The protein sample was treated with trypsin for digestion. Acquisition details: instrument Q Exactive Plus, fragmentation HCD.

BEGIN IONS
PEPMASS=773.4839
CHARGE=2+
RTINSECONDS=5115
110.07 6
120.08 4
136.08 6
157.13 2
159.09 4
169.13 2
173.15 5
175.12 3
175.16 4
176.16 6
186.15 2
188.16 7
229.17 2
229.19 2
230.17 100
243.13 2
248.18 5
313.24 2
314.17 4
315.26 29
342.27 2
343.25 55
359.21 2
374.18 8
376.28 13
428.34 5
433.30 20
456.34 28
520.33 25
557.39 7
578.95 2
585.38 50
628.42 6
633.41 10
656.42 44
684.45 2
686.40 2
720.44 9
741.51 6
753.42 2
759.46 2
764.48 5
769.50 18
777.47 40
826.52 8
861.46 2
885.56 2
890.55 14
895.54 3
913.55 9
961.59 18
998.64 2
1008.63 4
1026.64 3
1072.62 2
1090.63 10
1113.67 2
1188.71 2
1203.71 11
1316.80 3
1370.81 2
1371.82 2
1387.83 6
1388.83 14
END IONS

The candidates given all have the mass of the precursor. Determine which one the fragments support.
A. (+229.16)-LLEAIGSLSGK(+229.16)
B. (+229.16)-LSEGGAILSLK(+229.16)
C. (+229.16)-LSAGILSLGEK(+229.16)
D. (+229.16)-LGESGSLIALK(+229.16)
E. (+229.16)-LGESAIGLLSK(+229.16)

Answer: A, (+229.16)-LLEAIGSLSGK(+229.16).

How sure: confident
Annotated peaks:
376.28	y1+
433.30	y2+
520.33	y3+
633.41	y4+
720.44	y5+
777.47	y6+
890.55	y7+
961.59	y8+
1090.63	y9+
1203.71	y10+
343.25	b1+
456.34	b2+
585.38	b3+
656.42	b4+
769.50	b5+
826.52	b6+
913.55	b7+
1026.64	b8+
1113.67	b9+
759.46	y6-H2O+
1072.62	y9-H2O+
895.54	b7-H2O+
1008.63	b8-H2O+
315.26	a1+
428.34	a2+
557.39	a3+
628.42	a4+
741.51	a5+
885.56	a7+
998.64	a8+
764.48	precursor-H2O++
243.13	int. LE
314.17	int. LEA
230.17	whole tag